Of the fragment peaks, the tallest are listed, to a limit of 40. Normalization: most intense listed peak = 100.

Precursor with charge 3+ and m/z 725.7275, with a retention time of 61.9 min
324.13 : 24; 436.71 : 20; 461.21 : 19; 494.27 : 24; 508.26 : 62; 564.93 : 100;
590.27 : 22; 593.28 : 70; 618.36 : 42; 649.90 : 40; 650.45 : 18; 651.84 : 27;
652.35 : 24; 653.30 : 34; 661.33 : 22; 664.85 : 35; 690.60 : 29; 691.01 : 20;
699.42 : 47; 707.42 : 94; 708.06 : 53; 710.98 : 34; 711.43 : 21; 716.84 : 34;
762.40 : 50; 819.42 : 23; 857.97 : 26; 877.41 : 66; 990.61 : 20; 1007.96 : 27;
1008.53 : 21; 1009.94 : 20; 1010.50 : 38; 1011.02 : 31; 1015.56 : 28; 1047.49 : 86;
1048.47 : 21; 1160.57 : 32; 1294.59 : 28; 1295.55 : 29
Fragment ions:
324.13  b3(2+)
461.21  y4
508.26  b7(2+)
564.93  b8(2+)
590.27  y5
593.28  b9(2+)
649.90  b10(2+)
661.33  y6
707.42  b11(2+)
762.40  y7
819.42  b5
857.97  y17(2+) or b14(2+)
877.41  y8
990.61  y9
1015.56  b7
1047.49  y10
1048.47  y10+i
1160.57  y11
ID: (tmtpro)-RADATPVIGLDTAENATR
Confidence: firm, 99%
Chemical formula: C85[13C]7H156N26[15N]2O32; Monoisotopic mass: 2174.1616 Da; Share of listed intensity explained: 55%; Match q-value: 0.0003; Protein: Methyltransferase type 12 (KY5_0307, A0A291Q1E9); Taxon: Streptomyces formicae; Residues the ladder does not order: R1-D3, A4-T5, P6-V7, N15-R18

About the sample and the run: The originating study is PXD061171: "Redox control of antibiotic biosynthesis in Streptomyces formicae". The origin of the sample is Streptomyces formicae. Sample details: material: whole-cell biomass; medium: SFM agar; time: 5 days growth. Digested with trypsin. Fragment spectra were generated by CID and measured on Orbitrap Eclipse. Low-resolution MS/MS; allow 0.5 m/z on fragment masses.